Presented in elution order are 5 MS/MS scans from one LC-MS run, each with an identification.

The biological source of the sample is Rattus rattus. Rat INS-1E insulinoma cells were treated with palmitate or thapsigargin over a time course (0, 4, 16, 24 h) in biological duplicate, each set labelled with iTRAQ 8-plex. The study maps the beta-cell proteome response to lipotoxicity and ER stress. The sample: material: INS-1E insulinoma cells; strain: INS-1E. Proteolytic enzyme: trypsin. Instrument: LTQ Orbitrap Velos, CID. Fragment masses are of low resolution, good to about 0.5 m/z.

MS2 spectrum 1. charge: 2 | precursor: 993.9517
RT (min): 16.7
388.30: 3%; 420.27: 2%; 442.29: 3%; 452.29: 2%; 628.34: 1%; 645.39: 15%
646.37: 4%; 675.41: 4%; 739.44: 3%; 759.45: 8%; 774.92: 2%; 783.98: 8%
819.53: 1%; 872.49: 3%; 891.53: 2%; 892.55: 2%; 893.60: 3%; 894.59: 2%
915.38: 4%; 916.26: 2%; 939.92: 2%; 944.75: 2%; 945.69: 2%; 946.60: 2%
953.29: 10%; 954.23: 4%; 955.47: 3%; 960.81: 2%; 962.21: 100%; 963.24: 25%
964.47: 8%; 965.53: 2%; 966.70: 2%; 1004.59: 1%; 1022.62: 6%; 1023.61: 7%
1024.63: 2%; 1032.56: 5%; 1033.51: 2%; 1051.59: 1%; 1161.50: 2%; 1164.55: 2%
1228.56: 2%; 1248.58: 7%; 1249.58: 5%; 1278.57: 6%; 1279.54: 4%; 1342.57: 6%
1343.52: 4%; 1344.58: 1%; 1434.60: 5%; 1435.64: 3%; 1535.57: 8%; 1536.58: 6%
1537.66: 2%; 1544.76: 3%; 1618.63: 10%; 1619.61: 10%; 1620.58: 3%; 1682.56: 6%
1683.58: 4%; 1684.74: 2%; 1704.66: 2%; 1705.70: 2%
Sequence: [+304.2054]-M[+15.9949]TGESEC[+57.0215]LNPSAQSR (confidence 0.90)
Matched intensity: 23%
Peak annotations:
388.30: 3% unassigned; 420.27: 2% unassigned; 442.29: 3% unassigned; 452.29: 2% b(1); 628.34: 1% unassigned; 645.39: 15% y(6)
646.37: 4% y(6) iso1; 675.41: 4% unassigned; 739.44: 3% b(4); 759.45: 8% unassigned; 774.92: 2% unassigned; 783.98: 8% unassigned
819.53: 1% unassigned; 872.49: 3% y(8); 891.53: 2% unassigned; 892.55: 2% unassigned; 893.60: 3% unassigned; 894.59: 2% unassigned
915.38: 4% unassigned; 916.26: 2% unassigned; 939.92: 2% unassigned; 944.75: 2% unassigned; 945.69: 2% unassigned; 946.60: 2% unassigned
953.29: 10% unassigned; 954.23: 4% unassigned; 955.47: 3% b(6); 960.81: 2% unassigned; 962.21: 100% unassigned; 963.24: 25% unassigned
964.47: 8% unassigned; 965.53: 2% unassigned; 966.70: 2% unassigned; 1004.59: 1% unassigned; 1022.62: 6% unassigned; 1023.61: 7% unassigned
1024.63: 2% unassigned; 1032.56: 5% y(9); 1033.51: 2% y(9) iso1; 1051.59: 1% unassigned; 1161.50: 2% y(10); 1164.55: 2% unassigned
1228.56: 2% b(8); 1248.58: 7% y(11); 1249.58: 5% y(11) iso1; 1278.57: 6% unassigned; 1279.54: 4% unassigned; 1342.57: 6% b(9)
1343.52: 4% b(9) iso1; 1344.58: 1% unassigned; 1434.60: 5% y(13); 1435.64: 3% y(13) iso1; 1535.57: 8% y(14); 1536.58: 6% y(14) iso1
1537.66: 2% unassigned; 1544.76: 3% unassigned; 1618.63: 10% unassigned; 1619.61: 10% unassigned; 1620.58: 3% unassigned; 1682.56: 6% unassigned
1683.58: 4% unassigned; 1684.74: 2% unassigned; 1704.66: 2% unassigned; 1705.70: 2% unassigned

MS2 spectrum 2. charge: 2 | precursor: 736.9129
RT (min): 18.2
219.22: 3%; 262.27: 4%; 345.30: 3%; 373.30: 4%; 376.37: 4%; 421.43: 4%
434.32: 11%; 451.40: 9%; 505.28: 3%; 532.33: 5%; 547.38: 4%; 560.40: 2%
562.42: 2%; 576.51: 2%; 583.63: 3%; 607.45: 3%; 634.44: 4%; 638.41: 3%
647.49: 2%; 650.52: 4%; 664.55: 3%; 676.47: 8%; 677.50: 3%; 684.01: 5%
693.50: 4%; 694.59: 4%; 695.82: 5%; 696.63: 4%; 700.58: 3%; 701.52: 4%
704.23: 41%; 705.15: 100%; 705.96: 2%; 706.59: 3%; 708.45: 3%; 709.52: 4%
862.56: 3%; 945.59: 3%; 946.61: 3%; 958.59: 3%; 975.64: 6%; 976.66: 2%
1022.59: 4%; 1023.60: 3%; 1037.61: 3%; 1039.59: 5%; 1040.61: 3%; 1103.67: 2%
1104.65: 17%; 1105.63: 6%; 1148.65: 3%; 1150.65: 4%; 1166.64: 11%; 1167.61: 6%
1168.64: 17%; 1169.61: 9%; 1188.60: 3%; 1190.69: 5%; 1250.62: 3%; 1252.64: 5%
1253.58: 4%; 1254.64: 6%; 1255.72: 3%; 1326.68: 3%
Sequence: [+304.2054]-EIEM[+15.9949]AQK[+304.2054] (confidence 0.85)
Matched intensity: 12%
Peak annotations:
219.22: 3% unassigned; 262.27: 4% unassigned; 345.30: 3% unassigned; 373.30: 4% unassigned; 376.37: 4% unassigned; 421.43: 4% unassigned
434.32: 11% b(1); 451.40: 9% y(1); 505.28: 3% unassigned; 532.33: 5% unassigned; 547.38: 4% b(2); 560.40: 2% unassigned
562.42: 2% y(2)-NH3; 576.51: 2% unassigned; 583.63: 3% unassigned; 607.45: 3% unassigned; 634.44: 4% unassigned; 638.41: 3% unassigned
647.49: 2% unassigned; 650.52: 4% y(3); 664.55: 3% unassigned; 676.47: 8% b(3); 677.50: 3% b(3) iso1; 684.01: 5% unassigned
693.50: 4% unassigned; 694.59: 4% unassigned; 695.82: 5% unassigned; 696.63: 4% unassigned; 700.58: 3% unassigned; 701.52: 4% unassigned
704.23: 41% unassigned; 705.15: 100% unassigned; 705.96: 2% unassigned; 706.59: 3% unassigned; 708.45: 3% unassigned; 709.52: 4% unassigned
862.56: 3% unassigned; 945.59: 3% unassigned; 946.61: 3% unassigned; 958.59: 3% unassigned; 975.64: 6% unassigned; 976.66: 2% unassigned
1022.59: 4% unassigned; 1023.60: 3% unassigned; 1037.61: 3% unassigned; 1039.59: 5% y(6); 1040.61: 3% y(6) iso1; 1103.67: 2% unassigned
1104.65: 17% unassigned; 1105.63: 6% unassigned; 1148.65: 3% unassigned; 1150.65: 4% unassigned; 1166.64: 11% unassigned; 1167.61: 6% unassigned
1168.64: 17% unassigned; 1169.61: 9% unassigned; 1188.60: 3% unassigned; 1190.69: 5% unassigned; 1250.62: 3% unassigned; 1252.64: 5% unassigned
1253.58: 4% unassigned; 1254.64: 6% unassigned; 1255.72: 3% unassigned; 1326.68: 3% unassigned

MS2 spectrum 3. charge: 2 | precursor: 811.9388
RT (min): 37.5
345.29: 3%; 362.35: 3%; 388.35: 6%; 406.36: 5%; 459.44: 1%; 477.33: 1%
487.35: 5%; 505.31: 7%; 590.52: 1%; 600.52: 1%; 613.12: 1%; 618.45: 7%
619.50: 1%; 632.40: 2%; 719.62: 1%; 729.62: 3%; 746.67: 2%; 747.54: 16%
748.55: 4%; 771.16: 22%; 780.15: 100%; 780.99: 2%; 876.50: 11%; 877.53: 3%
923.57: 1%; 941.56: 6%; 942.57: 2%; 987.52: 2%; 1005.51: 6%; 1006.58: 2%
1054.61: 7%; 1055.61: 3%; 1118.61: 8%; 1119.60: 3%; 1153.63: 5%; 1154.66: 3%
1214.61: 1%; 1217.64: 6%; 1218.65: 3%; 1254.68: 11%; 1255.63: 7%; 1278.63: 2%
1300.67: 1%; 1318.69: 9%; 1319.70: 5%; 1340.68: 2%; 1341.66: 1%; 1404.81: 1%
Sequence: [+304.2054]-TVIEPM[+15.9949]ASEGLR (confidence 0.99)
Matched intensity: 35%
Peak annotations:
345.29: 3% y(3); 362.35: 3% unassigned; 388.35: 6% unassigned; 406.36: 5% b(1); 459.44: 1% unassigned; 477.33: 1% a(2)
487.35: 5% b(2)-H2O; 505.31: 7% b(2); 590.52: 1% unassigned; 600.52: 1% unassigned; 613.12: 1% unassigned; 618.45: 7% b(3)
619.50: 1% b(3) iso1; 632.40: 2% unassigned; 719.62: 1% unassigned; 729.62: 3% b(4)-H2O; 746.67: 2% unassigned; 747.54: 16% b(4)
748.55: 4% b(4) iso1; 771.16: 22% unassigned; 780.15: 100% unassigned; 780.99: 2% unassigned; 876.50: 11% y(8); 877.53: 3% y(8) iso1
923.57: 1% unassigned; 941.56: 6% unassigned; 942.57: 2% unassigned; 987.52: 2% y(9)-H2O; 1005.51: 6% y(9); 1006.58: 2% y(9) iso1
1054.61: 7% unassigned; 1055.61: 3% unassigned; 1118.61: 8% y(10); 1119.60: 3% y(10) iso1; 1153.63: 5% unassigned; 1154.66: 3% unassigned
1214.61: 1% unassigned; 1217.64: 6% y(11); 1218.65: 3% y(11) iso1; 1254.68: 11% unassigned; 1255.63: 7% unassigned; 1278.63: 2% unassigned
1300.67: 1% unassigned; 1318.69: 9% b(10)-NH3; 1319.70: 5% b(10)-NH3 iso1; 1340.68: 2% unassigned; 1341.66: 1% unassigned; 1404.81: 1% unassigned

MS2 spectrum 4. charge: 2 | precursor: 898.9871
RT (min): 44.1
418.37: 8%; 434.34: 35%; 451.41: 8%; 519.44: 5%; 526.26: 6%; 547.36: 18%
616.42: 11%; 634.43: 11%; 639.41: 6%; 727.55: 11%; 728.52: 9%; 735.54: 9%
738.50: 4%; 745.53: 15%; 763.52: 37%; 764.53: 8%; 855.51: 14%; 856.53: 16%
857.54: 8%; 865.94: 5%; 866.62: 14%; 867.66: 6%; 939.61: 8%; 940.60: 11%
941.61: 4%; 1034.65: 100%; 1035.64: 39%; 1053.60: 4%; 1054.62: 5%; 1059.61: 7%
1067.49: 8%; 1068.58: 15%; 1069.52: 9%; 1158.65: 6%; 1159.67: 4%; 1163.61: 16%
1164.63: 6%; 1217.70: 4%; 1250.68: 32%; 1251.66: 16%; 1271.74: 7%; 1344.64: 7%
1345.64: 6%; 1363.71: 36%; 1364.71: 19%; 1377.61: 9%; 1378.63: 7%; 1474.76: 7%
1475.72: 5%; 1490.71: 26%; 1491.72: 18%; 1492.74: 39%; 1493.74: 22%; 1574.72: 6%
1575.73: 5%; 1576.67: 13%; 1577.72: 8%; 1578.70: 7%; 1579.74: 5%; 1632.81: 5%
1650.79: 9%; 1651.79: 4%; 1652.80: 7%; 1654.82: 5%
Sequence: [+304.2054]-ELSEPAGAVIYTSR (confidence 0.99)
Matched intensity: 56%
Peak annotations:
418.37: 8% unassigned; 434.34: 35% b(1); 451.41: 8% unassigned; 519.44: 5% a(2); 526.26: 6% y(4); 547.36: 18% b(2)
616.42: 11% b(3)-H2O; 634.43: 11% b(3); 639.41: 6% y(5); 727.55: 11% unassigned; 728.52: 9% unassigned; 735.54: 9% a(4)
738.50: 4% y(6); 745.53: 15% b(4)-H2O; 763.52: 37% b(4); 764.53: 8% b(4) iso1; 855.51: 14% unassigned; 856.53: 16% unassigned
857.54: 8% unassigned; 865.94: 5% unassigned; 866.62: 14% y(8); 867.66: 6% y(8) iso1; 939.61: 8% unassigned; 940.60: 11% unassigned
941.61: 4% unassigned; 1034.65: 100% y(10); 1035.64: 39% y(10) iso1; 1053.60: 4% unassigned; 1054.62: 5% unassigned; 1059.61: 7% b(8)
1067.49: 8% unassigned; 1068.58: 15% unassigned; 1069.52: 9% unassigned; 1158.65: 6% b(9); 1159.67: 4% b(9) iso1; 1163.61: 16% y(11)
1164.63: 6% y(11) iso1; 1217.70: 4% unassigned; 1250.68: 32% y(12); 1251.66: 16% y(12) iso1; 1271.74: 7% b(10); 1344.64: 7% unassigned
1345.64: 6% unassigned; 1363.71: 36% y(13); 1364.71: 19% y(13) iso1; 1377.61: 9% unassigned; 1378.63: 7% unassigned; 1474.76: 7% unassigned
1475.72: 5% unassigned; 1490.71: 26% unassigned; 1491.72: 18% unassigned; 1492.74: 39% unassigned; 1493.74: 22% unassigned; 1574.72: 6% unassigned
1575.73: 5% unassigned; 1576.67: 13% unassigned; 1577.72: 8% unassigned; 1578.70: 7% unassigned; 1579.74: 5% unassigned; 1632.81: 5% unassigned
1650.79: 9% unassigned; 1651.79: 4% unassigned; 1652.80: 7% unassigned; 1654.82: 5% unassigned

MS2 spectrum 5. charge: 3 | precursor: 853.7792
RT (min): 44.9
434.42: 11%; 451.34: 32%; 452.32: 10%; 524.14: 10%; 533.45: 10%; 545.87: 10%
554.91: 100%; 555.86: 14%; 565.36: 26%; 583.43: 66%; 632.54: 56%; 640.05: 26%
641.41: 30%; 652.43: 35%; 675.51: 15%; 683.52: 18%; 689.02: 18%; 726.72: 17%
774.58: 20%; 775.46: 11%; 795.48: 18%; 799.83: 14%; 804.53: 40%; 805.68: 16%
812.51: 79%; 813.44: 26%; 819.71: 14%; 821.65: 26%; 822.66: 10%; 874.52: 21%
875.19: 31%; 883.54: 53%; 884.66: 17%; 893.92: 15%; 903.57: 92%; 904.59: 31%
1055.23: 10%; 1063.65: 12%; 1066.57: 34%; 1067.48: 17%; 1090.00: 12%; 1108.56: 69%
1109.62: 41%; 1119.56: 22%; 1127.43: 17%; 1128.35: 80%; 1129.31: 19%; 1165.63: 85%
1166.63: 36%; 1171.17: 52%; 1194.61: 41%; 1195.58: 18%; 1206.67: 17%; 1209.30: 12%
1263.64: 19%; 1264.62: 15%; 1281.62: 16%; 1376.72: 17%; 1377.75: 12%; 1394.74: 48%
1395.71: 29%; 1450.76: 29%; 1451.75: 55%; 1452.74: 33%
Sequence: [+304.2054]-EQLEVYQSLGPQAC[+57.0215]SNK[+304.2054] (confidence 0.99)
Matched intensity: 76%
Peak annotations:
434.42: 11% b(1) or y(1)-NH3; 451.34: 32% y(1); 452.32: 10% y(1) iso1; 524.14: 10% unassigned; 533.45: 10% unassigned; 545.87: 10% unassigned
554.91: 100% y(7) 2+; 555.86: 14% unassigned; 565.36: 26% y(2); 583.43: 66% y(8) 2+; 632.54: 56% b(8)-H2O 2+; 640.05: 26% y(9) 2+
641.41: 30% b(8) 2+; 652.43: 35% y(3); 675.51: 15% b(3); 683.52: 18% y(10) 2+; 689.02: 18% b(9)-H2O 2+; 726.72: 17% b(10) 2+
774.58: 20% unassigned; 775.46: 11% unassigned; 795.48: 18% unassigned; 799.83: 14% unassigned; 804.53: 40% b(4); 805.68: 16% b(4) iso1
812.51: 79% y(4); 813.44: 26% y(4) iso1; 819.71: 14% unassigned; 821.65: 26% unassigned; 822.66: 10% unassigned; 874.52: 21% b(13) 2+
875.19: 31% unassigned; 883.54: 53% y(5); 884.66: 17% y(5) iso1; 893.92: 15% unassigned; 903.57: 92% b(5); 904.59: 31% b(5) iso1
1055.23: 10% b(16) 2+; 1063.65: 12% y(16) 2+; 1066.57: 34% b(6); 1067.48: 17% b(6) iso1; 1090.00: 12% unassigned; 1108.56: 69% y(7)
1109.62: 41% y(7) iso1; 1119.56: 22% unassigned; 1127.43: 17% unassigned; 1128.35: 80% unassigned; 1129.31: 19% unassigned; 1165.63: 85% y(8)
1166.63: 36% y(8) iso1; 1171.17: 52% unassigned; 1194.61: 41% b(7); 1195.58: 18% b(7) iso1; 1206.67: 17% unassigned; 1209.30: 12% unassigned
1263.64: 19% b(8)-H2O; 1264.62: 15% b(8)-H2O iso1; 1281.62: 16% b(8); 1376.72: 17% b(9)-H2O; 1377.75: 12% b(9)-H2O iso1; 1394.74: 48% b(9)
1395.71: 29% b(9) iso1; 1450.76: 29% unassigned; 1451.75: 55% b(10); 1452.74: 33% b(10) iso1